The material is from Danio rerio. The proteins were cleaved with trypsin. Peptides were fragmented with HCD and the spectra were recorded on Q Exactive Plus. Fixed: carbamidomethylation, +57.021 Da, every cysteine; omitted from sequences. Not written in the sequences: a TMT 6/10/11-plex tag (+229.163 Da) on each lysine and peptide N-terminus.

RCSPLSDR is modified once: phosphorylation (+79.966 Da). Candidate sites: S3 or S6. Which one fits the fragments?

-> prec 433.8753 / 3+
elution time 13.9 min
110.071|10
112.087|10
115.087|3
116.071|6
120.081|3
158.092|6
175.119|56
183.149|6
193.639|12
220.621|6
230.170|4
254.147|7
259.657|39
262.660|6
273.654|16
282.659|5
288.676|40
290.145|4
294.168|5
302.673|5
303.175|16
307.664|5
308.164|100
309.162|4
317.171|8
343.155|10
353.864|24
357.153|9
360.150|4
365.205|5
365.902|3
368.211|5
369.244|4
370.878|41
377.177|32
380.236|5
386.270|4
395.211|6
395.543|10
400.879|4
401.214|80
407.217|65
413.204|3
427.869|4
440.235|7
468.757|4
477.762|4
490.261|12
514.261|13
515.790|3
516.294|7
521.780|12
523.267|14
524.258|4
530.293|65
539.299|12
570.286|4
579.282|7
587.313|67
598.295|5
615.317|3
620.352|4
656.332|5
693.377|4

Ion evidence (y3+ at 377.177, y4+ at 490.261 and y5+ at 587.313) fits S3, not S6. The modification sits at S3, so the peptide is RCS(ph)PLSDR.

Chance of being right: 99%
Ions assigned:
- Imm-R-NH3, 112.087
- y1-NH3+, 158.092
- y1+, 175.119
- b1++, 193.639
- intact tag, 230.170
- b2++, 273.654
- y2+, 290.145
- b3-H3PO4++, 308.164
- b3++, 357.153
- y3-NH3+, 360.150
- y3+, 377.177
- b1+, 386.270
- parent-H3PO4+++, 401.214
- int(PLSD), 413.204
- parent-H2O+++, 427.869
- y4+, 490.261
- b7-H3PO4++, 514.261
- y5-NH3+, 570.286
- y5+, 587.313
- b3-H3PO4+, 615.317
- y6-H3PO4+, 656.332